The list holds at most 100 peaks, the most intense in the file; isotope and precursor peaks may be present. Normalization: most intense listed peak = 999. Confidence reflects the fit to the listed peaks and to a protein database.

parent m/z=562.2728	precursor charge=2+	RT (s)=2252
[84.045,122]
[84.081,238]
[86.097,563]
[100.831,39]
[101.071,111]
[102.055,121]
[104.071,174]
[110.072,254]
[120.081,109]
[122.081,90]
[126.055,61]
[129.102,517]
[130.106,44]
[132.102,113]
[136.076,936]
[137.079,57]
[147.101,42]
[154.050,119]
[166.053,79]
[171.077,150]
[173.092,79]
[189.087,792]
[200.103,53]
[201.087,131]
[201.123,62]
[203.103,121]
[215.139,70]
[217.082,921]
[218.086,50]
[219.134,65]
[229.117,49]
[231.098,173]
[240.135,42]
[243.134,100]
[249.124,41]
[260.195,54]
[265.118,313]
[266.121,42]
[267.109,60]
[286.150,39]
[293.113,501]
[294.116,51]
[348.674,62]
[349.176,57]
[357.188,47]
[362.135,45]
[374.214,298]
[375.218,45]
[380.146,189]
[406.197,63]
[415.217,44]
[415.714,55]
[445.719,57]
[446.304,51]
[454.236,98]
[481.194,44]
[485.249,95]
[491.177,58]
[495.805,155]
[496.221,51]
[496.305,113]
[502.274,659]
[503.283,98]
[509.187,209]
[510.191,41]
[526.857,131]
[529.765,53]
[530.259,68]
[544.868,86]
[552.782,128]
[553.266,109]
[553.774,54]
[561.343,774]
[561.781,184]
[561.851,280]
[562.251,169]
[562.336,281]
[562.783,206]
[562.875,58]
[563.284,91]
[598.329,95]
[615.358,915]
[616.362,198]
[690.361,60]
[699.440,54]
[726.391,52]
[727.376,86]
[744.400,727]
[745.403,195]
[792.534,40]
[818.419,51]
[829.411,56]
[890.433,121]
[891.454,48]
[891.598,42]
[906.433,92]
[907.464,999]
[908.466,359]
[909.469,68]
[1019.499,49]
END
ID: SEYEIQRQA
Reliability: 99%
PTMs: none
Formula: C47H74N14O18
Calculated mass: 1122.5306 Da
Mass error: +0.4 ppm
Backbone bonds with an ion: 6 of 8
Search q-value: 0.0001
Source protein: Centromere protein C (CENPC, Q03188)
Protein positions: 250-258
Taxon: Homo sapiens
Residues the ladder does not order: S1-E2, Q8-A9
Peaks accounted for: 84.05 = immonium E-H2O, 86.10 = immonium L/I, 101.07 = immonium Q, 102.06 = immonium E, 136.08 = immonium Y, 137.08 = immonium Y isotope, 189.09 = a2, 200.10 = y2-H2O, 201.09 = y2-NH3, 215.14 = int EI-CO, 217.08 = b2, 218.09 = b2 isotope, 243.13 = int EI, 265.12 = int EY-CO, 266.12 = int EY-CO isotope, 293.11 = int EY, 294.12 = int EY isotope, 357.19 = y3-NH3, 362.14 = b3-H2O, 374.21 = y3, 375.22 = y3 isotope, 380.15 = b3, 406.20 = int YEI, 445.72 = y7-NH3²⁺, 454.24 = y7²⁺, 481.19 = a4, 485.25 = y4-NH3, 491.18 = b4-H2O, 502.27 = y4, 509.19 = b4, 510.19 = b4 isotope, 553.27 = prec-H2O²⁺, 598.33 = y5-NH3, 615.36 = y5, 616.36 = y5 isotope, 726.39 = y6-H2O, 727.38 = y6-NH3, 744.40 = y6, 745.40 = y6 isotope, 890.43 = y7-NH3, 906.43 = b7, 907.46 = y7, 908.47 = y7 isotope, 909.47 = y7 2nd isotope

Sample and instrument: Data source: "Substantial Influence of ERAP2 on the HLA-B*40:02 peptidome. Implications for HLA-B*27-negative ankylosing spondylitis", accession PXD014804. The sample analysed here came from Homo sapiens. Sample details: strain: HMy2.C1R transfected with HLA-B*40:02; material: B lymphoblastoid cells; extract: HLA class I-bound peptides (W6/32 immunoaffinity, acid elution). Protease digestion: not performed. Run on Q Exactive, fragmented with HCD.